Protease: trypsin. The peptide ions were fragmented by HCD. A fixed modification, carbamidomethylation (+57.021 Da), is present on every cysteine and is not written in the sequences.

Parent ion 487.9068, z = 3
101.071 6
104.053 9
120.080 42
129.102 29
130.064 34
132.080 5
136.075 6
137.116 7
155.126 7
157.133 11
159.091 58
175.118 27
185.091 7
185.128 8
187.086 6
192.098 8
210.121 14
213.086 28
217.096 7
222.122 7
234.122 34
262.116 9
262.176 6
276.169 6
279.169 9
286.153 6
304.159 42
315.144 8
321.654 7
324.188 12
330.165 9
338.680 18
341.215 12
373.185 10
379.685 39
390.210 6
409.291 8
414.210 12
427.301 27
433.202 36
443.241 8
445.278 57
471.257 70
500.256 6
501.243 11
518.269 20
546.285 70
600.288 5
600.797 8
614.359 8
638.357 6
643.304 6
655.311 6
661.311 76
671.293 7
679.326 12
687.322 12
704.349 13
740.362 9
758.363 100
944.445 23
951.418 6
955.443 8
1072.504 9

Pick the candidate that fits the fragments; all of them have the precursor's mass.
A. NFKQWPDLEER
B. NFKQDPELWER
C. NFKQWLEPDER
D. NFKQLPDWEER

Select A (NFKQWPDLEER).

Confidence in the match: 0.99
Peak assignments: 758.363 -> y6, 661.311 -> y5, 546.285 -> y4, 159.091 -> immonium W, 304.159 -> y2, 120.080 -> immonium F, 379.685 -> y6(2+), 433.202 -> y3, 234.122 -> a2, 213.086 -> internal-PD, 175.118 -> y1, 944.445 -> y7, 518.269 -> b4, 704.349 -> b5, 687.322 -> b5-17, 501.243 -> b4-17, 373.185 -> b3-17, 1072.504 -> y8, 262.116 -> b2, 600.797 -> y9(2+), 315.144 -> internal-QW, 185.091 -> internal-PD-28, 276.169 -> internal-FK, 101.071 -> immonium Q, 286.153 -> y2-18, 643.304 -> y5-18, 500.256 -> b4-18, 390.210 -> b3